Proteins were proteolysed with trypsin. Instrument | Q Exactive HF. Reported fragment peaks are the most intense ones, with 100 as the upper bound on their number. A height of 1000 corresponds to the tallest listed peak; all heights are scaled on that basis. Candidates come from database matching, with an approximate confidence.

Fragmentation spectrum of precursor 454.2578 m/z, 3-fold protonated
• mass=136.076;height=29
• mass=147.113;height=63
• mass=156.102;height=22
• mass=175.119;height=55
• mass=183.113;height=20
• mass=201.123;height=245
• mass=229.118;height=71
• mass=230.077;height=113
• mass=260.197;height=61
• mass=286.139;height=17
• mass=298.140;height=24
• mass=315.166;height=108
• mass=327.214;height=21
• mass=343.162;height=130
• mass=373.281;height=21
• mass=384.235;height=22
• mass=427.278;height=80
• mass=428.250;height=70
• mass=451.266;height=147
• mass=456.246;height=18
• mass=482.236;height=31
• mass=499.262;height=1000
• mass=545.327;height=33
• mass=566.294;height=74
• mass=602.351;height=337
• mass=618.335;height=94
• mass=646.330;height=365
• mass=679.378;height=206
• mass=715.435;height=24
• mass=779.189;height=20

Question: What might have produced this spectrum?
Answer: RGLGDFIGGDLLK (confidence 99%)

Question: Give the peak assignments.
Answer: 147.11 y1, 201.12 int DL-28, 229.12 int DL, 230.08 int GGD, 260.20 y2, 286.14 int LGD, 327.21 b3, 343.16 int GLGD, 373.28 y3, 384.24 b4, 482.24 b5-17, 499.26 b5, 545.33 y5, 602.35 y6, 618.34 a6, 646.33 b6, 715.44 y7